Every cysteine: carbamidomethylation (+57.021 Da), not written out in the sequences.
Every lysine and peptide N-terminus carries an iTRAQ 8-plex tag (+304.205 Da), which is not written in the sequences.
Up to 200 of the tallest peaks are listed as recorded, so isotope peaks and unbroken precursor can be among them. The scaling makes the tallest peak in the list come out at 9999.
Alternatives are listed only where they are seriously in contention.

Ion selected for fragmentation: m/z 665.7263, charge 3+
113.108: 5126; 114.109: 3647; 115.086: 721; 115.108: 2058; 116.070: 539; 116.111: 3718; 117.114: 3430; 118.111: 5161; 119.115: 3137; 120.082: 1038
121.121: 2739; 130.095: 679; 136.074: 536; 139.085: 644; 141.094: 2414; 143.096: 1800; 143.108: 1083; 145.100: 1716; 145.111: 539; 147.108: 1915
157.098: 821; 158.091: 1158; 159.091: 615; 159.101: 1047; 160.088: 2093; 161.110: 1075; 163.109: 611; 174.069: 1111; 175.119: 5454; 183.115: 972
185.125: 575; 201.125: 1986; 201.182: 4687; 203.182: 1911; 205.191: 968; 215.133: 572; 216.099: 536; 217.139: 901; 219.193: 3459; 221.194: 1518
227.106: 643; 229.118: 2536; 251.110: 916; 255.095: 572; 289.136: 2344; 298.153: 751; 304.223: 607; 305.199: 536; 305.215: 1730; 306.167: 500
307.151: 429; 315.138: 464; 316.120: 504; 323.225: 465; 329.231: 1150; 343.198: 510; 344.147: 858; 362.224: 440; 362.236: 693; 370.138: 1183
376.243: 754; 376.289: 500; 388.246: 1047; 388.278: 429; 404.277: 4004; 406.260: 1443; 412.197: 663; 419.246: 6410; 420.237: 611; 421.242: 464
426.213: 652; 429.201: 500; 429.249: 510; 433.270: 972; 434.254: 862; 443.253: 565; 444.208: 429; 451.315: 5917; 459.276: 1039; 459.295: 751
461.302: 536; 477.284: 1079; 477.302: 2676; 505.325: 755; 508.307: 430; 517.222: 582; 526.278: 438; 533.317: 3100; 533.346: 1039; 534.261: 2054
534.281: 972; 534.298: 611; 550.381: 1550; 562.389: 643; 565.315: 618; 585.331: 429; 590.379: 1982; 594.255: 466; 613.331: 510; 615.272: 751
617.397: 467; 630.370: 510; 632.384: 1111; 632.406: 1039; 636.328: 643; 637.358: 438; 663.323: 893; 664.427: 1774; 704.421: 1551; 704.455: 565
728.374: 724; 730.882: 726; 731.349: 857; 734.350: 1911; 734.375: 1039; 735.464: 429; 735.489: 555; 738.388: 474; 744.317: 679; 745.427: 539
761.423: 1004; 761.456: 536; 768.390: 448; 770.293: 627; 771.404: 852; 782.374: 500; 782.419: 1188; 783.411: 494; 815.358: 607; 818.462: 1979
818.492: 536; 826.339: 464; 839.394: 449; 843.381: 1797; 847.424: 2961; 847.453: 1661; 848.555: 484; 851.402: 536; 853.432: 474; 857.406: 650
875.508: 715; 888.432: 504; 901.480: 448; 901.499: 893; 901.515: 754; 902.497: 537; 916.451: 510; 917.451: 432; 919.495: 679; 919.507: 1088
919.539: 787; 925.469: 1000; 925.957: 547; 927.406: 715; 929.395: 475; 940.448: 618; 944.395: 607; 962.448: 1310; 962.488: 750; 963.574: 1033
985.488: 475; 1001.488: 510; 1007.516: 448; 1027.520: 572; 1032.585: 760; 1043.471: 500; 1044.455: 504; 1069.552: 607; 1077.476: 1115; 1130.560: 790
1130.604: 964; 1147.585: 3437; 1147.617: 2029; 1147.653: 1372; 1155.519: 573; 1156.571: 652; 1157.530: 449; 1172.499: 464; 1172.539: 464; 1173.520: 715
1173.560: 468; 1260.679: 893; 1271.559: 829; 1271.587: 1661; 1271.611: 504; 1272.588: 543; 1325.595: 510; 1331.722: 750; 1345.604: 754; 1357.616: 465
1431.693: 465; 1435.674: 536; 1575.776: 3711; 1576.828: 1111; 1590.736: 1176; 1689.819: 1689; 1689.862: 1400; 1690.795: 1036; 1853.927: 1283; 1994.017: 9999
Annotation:
y1: 451.315
y2: 550.381
y4: 735.464
y5: 848.555
y6: 963.574
b1: 406.260
b2: 477.302
b3: 590.379
b4: 704.421
b5: 818.462
b6: 919.507
b7: 1032.585
b8: 1147.617
b10: 1331.722
b2-H2O: 459.276
b6-H2O: 901.499
b8-NH3: 1130.604
a3: 562.389
reporter: 113.108
reporter: 114.109
reporter: 115.108
reporter: 116.111
reporter: 117.114
reporter: 118.111
reporter: 119.115
reporter: 121.121
b6-H2O isotope: 902.497
Top hit: TALNNTLDLANVK
Estimated confidence: high, 99%
Competing matches: none
Molecular formula: C73[13C]14H151N23[15N]2O27
Monoisotopic mass: 1994.1622 Da
Mass error: -2.5 ppm
Explained intensity: 24%
Backbone bonds with an ion: 12 of 12
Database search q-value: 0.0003
Protein match: WASH complex subunit 5 (Washc5, Q8C2E7)
Position in protein: 312-324
Neutral mass: 1994.157 Da
Stretches of unproven order: none

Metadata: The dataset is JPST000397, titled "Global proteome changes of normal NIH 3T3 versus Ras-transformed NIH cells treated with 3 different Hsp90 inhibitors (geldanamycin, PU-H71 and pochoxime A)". Biological source: Mus musculus. Experimental condition: material: cultured fibroblast cells; time: 24 h treatment; medium: DMEM with 10% fetal bovine serum; mixed in run: normal NIH-3T3 and Ras-transformed NIH-3T3 cells treated with vehicle (DMSO), geldanamycin, PU-H71 or pochoxime A. Digestion of the proteins employed trypsin. Acquired on TripleTOF 5600.